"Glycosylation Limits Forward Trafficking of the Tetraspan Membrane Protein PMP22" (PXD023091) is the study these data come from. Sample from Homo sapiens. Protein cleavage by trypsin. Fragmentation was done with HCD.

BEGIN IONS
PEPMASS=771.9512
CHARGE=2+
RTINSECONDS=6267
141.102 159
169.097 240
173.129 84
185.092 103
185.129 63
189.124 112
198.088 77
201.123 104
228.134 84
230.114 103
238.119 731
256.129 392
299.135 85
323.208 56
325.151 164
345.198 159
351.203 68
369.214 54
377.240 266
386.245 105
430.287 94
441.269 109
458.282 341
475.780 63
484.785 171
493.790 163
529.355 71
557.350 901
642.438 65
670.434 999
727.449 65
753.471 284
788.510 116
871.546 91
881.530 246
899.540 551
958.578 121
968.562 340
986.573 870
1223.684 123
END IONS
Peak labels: 189.124 -> y2 +AV, 345.198 -> b1 +(+229.16)-D, 458.282 -> b2 +I, 557.350 -> b3 +V, 670.434 -> b4 +L, 899.540 -> b6 +TQ, 986.573 -> b7 +S, 753.471 -> b5-H2O, 881.530 -> b6-H2O, 968.562 -> b7-H2O, 1223.684 -> b10-H2O, 430.287 -> a2, 529.355 -> a3, 642.438 -> a4, 871.546 -> a6, 958.578 -> a7, 141.102 -> int PA-CO, 169.097 -> int PA, 173.129 -> int SL-CO, 185.092 -> int SP, 185.129 -> int LA, 201.123 -> int SL, 230.114 -> int TQ, 238.119 -> int SPA-H2O, 256.129 -> int SPA, 369.214 -> int PASL
Potential peptides:
- (+229.16)-DIVLTQSPASLAV - 99%
Molecular formula: C66[13C]4H120N15[15N]O22; Intensity explained: 82%; Cleavages seen: 7 of 12; Observed mass: 1541.888 Da; Peptide ends: one end was not made by the enzyme; Residues the ladder does not order: T5-Q6, P8-L11, A12-V13